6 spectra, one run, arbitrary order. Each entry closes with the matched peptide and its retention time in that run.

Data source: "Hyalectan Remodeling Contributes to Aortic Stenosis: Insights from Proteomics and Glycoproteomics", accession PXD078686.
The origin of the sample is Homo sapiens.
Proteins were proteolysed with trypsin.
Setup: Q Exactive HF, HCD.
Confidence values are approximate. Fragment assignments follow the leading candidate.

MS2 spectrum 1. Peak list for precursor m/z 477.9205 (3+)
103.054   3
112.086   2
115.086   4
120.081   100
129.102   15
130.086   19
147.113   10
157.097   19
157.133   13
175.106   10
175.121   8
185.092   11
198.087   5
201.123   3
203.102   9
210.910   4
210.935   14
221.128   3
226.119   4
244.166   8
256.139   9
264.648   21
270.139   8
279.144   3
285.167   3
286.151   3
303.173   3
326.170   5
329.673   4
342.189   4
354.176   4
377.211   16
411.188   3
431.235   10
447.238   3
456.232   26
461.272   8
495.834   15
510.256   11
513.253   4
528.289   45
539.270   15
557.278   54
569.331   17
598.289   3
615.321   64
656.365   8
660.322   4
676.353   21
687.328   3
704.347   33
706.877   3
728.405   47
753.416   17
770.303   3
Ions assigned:
  112.086 imm. R-NH3
  120.081 imm. F
  157.097 internal-SP-CO
  175.121 y_1
  185.092 internal-SP
  201.123 internal-IS
  226.119 internal-PQ
  264.648 y_4²⁺
  270.139 b_5-H2O²⁺
  279.144 b_5²⁺
  285.167 y_2-H2O
  286.151 y_2-NH3
  342.189 b_3
  354.176 internal-PQQ
  431.235 y_3
  456.232 b_4
  528.289 y_4
  539.270 b_5-H2O
  557.278 b_5
  598.289 y_5-NH3
  615.321 y_5
  676.353 a_6
  704.347 b_6
  728.405 y_6
Peptide candidates:
1) RNANTFISPQQR: 0.99
RT: 15.6 min

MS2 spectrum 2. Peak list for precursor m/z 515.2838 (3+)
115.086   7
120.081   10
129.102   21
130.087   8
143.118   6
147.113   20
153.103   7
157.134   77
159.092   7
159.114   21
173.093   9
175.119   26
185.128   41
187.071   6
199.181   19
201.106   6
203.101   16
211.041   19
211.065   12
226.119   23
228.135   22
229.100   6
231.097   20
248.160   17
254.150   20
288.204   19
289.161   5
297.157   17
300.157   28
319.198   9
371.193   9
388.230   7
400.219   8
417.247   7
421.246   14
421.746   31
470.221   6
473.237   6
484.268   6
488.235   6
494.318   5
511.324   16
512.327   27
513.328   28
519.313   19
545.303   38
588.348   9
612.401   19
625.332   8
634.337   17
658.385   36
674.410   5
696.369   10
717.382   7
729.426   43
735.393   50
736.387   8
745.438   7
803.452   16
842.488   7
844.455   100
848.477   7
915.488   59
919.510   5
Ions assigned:
  129.102 y_1-H2O
  130.087 y_1-NH3
  147.113 y_1
  173.093 b_2
  248.160 y_2
  254.150 b_3-H2O
  319.198 y_3
  400.219 b_4
  519.313 y_5
  625.332 b_6
  634.337 y_6
  696.369 b_7
  717.382 y_7-H2O
  735.393 y_7
  848.477 y_8
  919.510 y_9
Peptide candidates:
1) ATVQPQAITDSLATK: 0.99
RT: 45.9 min

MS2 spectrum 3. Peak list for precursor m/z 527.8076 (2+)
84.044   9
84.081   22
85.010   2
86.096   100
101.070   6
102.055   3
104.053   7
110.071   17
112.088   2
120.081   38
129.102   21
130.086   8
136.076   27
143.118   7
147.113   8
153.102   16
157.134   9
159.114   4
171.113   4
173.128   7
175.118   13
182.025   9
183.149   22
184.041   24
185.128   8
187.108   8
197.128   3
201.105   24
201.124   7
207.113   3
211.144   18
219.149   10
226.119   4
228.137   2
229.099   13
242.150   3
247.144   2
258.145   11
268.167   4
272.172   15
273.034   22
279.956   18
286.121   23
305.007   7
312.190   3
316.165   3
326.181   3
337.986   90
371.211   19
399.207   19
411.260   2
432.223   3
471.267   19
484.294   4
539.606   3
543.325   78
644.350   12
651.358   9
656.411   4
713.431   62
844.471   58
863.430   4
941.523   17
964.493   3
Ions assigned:
  86.096 imm. L/I
  104.053 imm. M
  112.088 imm. R-NH3
  143.118 internal-GL-CO
  171.113 internal-GL
  175.118 y_1
  183.149 a_2
  201.105 internal-PM-CO
  211.144 b_2
  229.099 internal-PM
  268.167 internal-GLP
  286.121 internal-PMG
  312.190 internal-LPT
  371.211 a_4
  399.207 b_4
  471.267 y_9²⁺
  543.325 y_5
  656.411 y_6
  713.431 y_7
  844.471 y_8
  941.523 y_9
Peptide candidates:
1) LPMGLPTGLR: 0.99
RT: 60.5 min

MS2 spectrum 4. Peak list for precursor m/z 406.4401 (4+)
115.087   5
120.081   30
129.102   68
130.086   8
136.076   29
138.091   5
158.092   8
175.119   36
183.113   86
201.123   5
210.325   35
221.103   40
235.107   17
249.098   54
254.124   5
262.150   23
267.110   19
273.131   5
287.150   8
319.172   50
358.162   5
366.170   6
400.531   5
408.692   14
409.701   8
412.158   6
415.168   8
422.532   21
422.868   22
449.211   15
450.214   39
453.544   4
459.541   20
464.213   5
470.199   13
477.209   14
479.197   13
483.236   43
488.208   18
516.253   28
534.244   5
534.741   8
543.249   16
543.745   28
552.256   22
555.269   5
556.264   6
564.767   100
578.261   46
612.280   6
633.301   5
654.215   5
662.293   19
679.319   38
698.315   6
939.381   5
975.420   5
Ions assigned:
  120.081 imm. F
  136.076 imm. Y
  158.092 y_1-NH3
  175.119 y_1
  201.123 a_2
  249.098 internal-EH-H2O
  262.150 y_2
  267.110 internal-EH
  319.172 y_3
  358.162 b_3
  409.701 y_7²⁺
  422.532 y_10³⁺
  422.868 y_10³⁺ iso1
  450.214 y_4
  477.209 b_4-H2O
  483.236 y_8²⁺
  564.767 y_9²⁺
  578.261 b_9-H2O²⁺
  633.301 y_10²⁺
  662.293 y_6
Peptide candidates:
1) EVEHYFRPDMGSR: 0.99
RT: 27.0 min

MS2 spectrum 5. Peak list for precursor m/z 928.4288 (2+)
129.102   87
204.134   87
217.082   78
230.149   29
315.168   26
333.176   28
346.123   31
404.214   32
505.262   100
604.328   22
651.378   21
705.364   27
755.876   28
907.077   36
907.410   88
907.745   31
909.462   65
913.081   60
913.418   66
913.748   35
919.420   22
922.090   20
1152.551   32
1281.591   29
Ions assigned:
  129.102 y_1-H2O
  204.134 y_2
  217.082 b_2
  230.149 internal-TK
  315.168 y_3-H2O
  333.176 y_3
  346.123 b_3
  404.214 y_4
  505.262 y_5
  604.328 y_6
  755.876 y_14²⁺
  909.462 y_9
  919.420 precursor-H2O²⁺
  1152.551 y_11
  1281.591 y_12
Peptide candidates:
1) SEETKENEGFTVTAEGK: 0.99
RT: 20.2 min

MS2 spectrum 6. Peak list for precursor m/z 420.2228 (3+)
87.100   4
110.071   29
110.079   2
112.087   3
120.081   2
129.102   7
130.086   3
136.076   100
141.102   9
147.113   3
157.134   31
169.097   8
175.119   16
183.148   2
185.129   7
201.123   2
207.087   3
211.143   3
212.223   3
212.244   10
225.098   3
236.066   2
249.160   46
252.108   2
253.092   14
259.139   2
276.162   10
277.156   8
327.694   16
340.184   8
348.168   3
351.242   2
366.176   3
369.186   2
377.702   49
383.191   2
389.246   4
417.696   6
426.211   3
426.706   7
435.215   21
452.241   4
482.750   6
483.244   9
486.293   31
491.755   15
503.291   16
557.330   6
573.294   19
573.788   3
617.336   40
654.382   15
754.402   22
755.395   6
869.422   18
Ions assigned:
  110.071 imm. H
  112.087 imm. R-NH3
  136.076 imm. Y
  175.119 y_1
  225.098 internal-DH-CO
  249.160 a_2
  252.108 internal-HN
  253.092 internal-DH
  259.139 b_2-H2O
  276.162 y_2
  277.156 b_2
  366.176 internal-LDH
  369.186 y_6-NH3²⁺
  377.702 y_6²⁺
  389.246 y_3
  426.211 y_7-H2O²⁺
  426.706 b_7-H2O²⁺
  435.215 y_7²⁺
  482.750 y_8-H2O²⁺
  483.244 b_8-H2O²⁺
  491.755 y_8²⁺
  503.291 y_4
  573.294 y_9²⁺
  617.336 y_5
  754.402 y_6
  869.422 y_7
Peptide candidates:
1) LYLDHNNLTR: 0.99
RT: 27.2 min